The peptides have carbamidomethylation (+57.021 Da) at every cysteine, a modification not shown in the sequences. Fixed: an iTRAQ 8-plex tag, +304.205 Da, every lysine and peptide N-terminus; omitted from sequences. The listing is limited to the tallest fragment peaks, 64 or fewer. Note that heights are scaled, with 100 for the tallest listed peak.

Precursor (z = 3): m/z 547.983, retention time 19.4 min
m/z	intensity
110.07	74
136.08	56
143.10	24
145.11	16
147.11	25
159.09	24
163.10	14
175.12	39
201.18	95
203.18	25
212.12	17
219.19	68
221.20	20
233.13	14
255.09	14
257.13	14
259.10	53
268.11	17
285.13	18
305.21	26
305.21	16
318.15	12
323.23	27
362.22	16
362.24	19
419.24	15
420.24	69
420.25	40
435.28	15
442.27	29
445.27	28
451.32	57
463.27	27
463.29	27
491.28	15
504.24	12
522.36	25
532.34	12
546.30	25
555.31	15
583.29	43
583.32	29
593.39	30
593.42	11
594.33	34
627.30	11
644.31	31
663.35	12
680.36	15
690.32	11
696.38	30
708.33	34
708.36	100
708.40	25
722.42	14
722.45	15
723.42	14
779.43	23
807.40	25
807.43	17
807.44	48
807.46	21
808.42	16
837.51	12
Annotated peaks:
305.21 whole tag
362.24 b1
445.27 b2-H2O
451.32 y1
463.29 b2
522.36 y2
593.39 y3
594.33 b3
708.36 b4
722.42 y4
807.43 b5
First choice: GTMNVLEAAK [0.99]
Modified residues: only the fixed ones
Calculated monoisotopic mass: 1640.9381 Da
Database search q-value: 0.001
Neutral mass: 1640.927 Da
Residues whose order the peaks leave open: none

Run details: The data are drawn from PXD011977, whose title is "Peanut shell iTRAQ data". Species sampled: Arachis hypogaea. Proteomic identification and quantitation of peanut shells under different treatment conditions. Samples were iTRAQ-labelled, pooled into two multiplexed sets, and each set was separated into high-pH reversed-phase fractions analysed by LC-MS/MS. Recorded for this sample: run type: fraction series; material: shell; extract: high-pH reversed-phase peptide fraction; itraq channels: mixed treatment conditions. Protease for the digest: trypsin. Instrument: TripleTOF 5600.